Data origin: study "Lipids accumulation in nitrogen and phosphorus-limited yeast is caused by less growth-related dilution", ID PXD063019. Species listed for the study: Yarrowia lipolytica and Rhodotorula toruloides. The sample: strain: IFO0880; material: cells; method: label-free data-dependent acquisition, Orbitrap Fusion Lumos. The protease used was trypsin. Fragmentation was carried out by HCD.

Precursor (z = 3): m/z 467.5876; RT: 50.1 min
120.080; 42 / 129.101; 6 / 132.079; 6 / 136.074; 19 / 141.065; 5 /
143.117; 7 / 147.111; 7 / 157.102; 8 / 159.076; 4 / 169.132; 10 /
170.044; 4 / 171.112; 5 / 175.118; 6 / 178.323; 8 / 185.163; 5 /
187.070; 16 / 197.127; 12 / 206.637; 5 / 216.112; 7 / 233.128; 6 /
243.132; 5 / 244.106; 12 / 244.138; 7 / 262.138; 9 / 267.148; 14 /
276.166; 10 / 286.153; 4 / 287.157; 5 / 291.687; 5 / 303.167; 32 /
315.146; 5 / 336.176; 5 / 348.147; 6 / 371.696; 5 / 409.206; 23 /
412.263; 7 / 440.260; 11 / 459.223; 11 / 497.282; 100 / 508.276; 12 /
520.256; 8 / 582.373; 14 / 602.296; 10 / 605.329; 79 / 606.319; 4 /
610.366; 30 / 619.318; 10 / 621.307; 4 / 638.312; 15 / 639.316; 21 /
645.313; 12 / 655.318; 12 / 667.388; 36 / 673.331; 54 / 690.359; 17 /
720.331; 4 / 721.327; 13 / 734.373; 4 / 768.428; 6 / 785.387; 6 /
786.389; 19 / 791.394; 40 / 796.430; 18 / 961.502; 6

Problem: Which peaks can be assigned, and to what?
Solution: y1 (147.11), y2 (262.14), y3 (409.21), y4 (508.28), y5 (605.33), y5^2+ (303.17), y6 (734.37), y7 (791.39), y9 (961.50), b2 (244.14), b4 (440.26), b5 (497.28), b6 (610.37), b7 (667.39), b8 (796.43), y1-18 (129.10), b12-17^2+ (619.32), a4 (412.26), a6 (582.37), GL-28 internal (143.12), GE-28 internal (159.08), PV-28 internal (169.13), GL internal (171.11), GE internal (187.07), PV internal (197.13), PVFD internal (459.22), F immonium (120.08)

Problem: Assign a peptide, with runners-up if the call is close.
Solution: RSPVGLGEPVFDK (prob. 99%)

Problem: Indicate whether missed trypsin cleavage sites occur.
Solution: The number of missed sites is 1: after R1.